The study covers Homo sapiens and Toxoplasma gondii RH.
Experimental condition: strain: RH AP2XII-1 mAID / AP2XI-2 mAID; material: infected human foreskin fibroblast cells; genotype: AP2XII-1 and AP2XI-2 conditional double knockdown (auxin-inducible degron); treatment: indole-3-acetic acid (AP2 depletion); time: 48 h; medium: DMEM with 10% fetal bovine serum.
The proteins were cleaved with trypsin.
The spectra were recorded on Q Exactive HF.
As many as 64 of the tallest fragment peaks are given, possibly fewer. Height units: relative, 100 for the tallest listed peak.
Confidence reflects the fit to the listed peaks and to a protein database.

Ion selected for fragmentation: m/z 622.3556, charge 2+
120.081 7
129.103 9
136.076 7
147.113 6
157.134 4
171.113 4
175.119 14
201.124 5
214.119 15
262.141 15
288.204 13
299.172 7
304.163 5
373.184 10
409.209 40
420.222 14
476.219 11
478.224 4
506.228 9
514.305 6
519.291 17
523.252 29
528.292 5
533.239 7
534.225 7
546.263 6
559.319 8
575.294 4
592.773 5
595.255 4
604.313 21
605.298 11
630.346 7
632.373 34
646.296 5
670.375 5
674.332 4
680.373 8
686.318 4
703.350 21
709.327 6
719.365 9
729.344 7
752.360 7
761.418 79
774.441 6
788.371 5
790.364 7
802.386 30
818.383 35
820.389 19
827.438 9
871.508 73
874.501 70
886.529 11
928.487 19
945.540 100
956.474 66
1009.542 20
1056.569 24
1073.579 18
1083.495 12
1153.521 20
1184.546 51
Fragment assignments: b2 at 171.113 | y1 at 175.119 | b3 at 299.172 | y4 at 420.222 | y5 at 519.291 | y10-18^2+ at 528.292 | y6 at 632.373 | y7 at 761.418 | y8 at 874.501 | y9 at 945.540 | y10-17 at 1056.569
Candidate sequences:
1. VAQALELVSSAR (0.99)
Precursor mass error: +2.8 ppm
Matched intensity: 33%
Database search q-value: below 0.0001
Observed mass: 1242.697 Da
Residues whose order the peaks leave open: V1-A2, S9-A11
Another precursor seems to contribute: ALQSLAVTQHDQVWDR, 3+, precursor 622.99. Ions: y4 at 575.294 | y5 at 703.350 | y6 at 818.383 | y8 at 1083.495 | y9 at 1184.546